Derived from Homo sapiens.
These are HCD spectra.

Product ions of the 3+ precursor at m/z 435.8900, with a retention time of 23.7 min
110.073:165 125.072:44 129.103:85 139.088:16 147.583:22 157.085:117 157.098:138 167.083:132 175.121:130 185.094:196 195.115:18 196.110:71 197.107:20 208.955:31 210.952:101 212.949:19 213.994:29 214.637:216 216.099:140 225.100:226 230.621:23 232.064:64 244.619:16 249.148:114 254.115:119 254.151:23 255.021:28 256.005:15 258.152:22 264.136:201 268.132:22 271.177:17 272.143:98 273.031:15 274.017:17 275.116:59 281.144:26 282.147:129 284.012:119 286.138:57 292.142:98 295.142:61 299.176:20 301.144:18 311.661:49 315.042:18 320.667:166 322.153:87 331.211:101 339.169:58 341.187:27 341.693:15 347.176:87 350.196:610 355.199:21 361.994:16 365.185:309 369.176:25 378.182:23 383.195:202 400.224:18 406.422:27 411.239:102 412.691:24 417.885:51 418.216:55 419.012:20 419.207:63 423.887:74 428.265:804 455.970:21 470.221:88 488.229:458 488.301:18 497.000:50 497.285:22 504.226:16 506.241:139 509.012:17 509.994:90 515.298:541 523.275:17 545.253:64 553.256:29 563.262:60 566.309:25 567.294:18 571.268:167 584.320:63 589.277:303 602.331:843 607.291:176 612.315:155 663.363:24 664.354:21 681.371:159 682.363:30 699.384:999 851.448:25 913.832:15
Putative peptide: HSPPSTPSSPGVR
ID confidence: 90%
Mods: none | Elemental formula: C55H88N18O19 | Calculated mass: 1304.6473 Da | Error: +0.7 ppm | Backbone bonds with an ion: 10 of 12 | Protein: CapZ-interacting protein (RCSD1, Q6JBY9) | Protein's organism: Homo sapiens | Observed mass: 1304.648 Da
Fragment assignments:
110.073 → immonium H
129.103 → int. GV-CO
157.098 → int. GV
167.083 → int. SP-H2O
175.121 → y1
185.094 → int. SP
195.115 → int. PP
197.107 → a2
214.637 → y4²⁺
225.100 → b2
244.619 → b5-H2O²⁺
249.148 → y5-H2O²⁺
254.151 → int. PGV
258.152 → y5²⁺
264.136 → int. SPP-H2O
282.147 → int. SPP
295.142 → b6-H2O²⁺
322.153 → b3
331.211 → y3
341.187 → y7-H2O²⁺
350.196 → y7²⁺
383.195 → int. PPST
411.239 → y4-NH3
419.207 → b4
428.265 → y4
488.229 → b10²⁺
497.285 → y5-H2O
506.241 → b5
515.298 → y5
584.320 → y6-H2O
589.277 → b6-H2O
602.331 → y6
607.291 → b6
681.371 → y7-H2O
682.363 → y7-NH3
699.384 → y7